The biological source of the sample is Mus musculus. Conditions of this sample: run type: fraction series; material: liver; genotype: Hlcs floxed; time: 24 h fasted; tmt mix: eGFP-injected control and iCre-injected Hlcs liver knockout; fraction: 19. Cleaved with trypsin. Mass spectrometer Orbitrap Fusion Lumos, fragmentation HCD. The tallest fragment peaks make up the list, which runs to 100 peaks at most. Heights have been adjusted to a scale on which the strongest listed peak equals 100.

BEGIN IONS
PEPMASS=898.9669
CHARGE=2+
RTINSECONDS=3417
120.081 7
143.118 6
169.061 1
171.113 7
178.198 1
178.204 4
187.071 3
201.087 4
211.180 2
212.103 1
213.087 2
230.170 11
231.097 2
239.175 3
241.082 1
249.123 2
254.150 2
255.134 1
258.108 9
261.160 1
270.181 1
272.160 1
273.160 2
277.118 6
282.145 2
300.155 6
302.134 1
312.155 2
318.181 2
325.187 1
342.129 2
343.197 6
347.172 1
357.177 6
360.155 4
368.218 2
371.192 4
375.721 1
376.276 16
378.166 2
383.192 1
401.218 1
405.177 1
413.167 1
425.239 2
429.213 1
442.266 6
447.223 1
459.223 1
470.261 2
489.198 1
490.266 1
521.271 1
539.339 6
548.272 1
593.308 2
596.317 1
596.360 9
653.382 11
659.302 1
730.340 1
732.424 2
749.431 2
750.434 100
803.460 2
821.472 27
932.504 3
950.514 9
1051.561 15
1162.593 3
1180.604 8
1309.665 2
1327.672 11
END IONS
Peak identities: [(120.081, "F immonium"), (143.118, "a2"), (169.061, "int(EG-H2O)"), (171.113, "b2"), (187.071, "int(EG)"), (201.087, "int(AE)"), (212.103, "int(PGG)"), (213.087, "int(ET-H2O)"), (230.170, "intact tag"), (231.097, "int(ET)"), (249.123, "int(FE-CO)"), (258.108, "int(AEG)"), (261.160, "int(IF)"), (272.160, "a3"), (277.118, "int(FE)"), (282.145, "b3-H2O"), (300.155, "b3"), (302.134, "int(TEA)"), (318.181, "int(GIF)"), (357.177, "b4"), (360.155, "int(FET-H2O)"), (371.192, "int(AEGI)"), (376.276, "y1"), (378.166, "int(FET)"), (442.266, "a5"), (447.223, "int(EGIF)"), (470.261, "b5"), (539.339, "y2"), (596.360, "y3"), (653.382, "y4"), (750.434, "y5"), (821.472, "y6"), (932.504, "y7-H2O"), (950.514, "y7"), (1051.561, "y8"), (1162.593, "y9-H2O"), (1180.604, "y9"), (1309.665, "y10-H2O"), (1327.672, "y10")]
Putative peptide: VAEGIFETEAPGGYK(+229.16)
Conf.: very high
Runners-up: none close
Modifications: a TMT 6/10/11-plex tag on K15
Formula: C79[13C]4H126N17[15N]O26
Explained intensity: 85%
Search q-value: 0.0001
Order taken from the database: V1-A2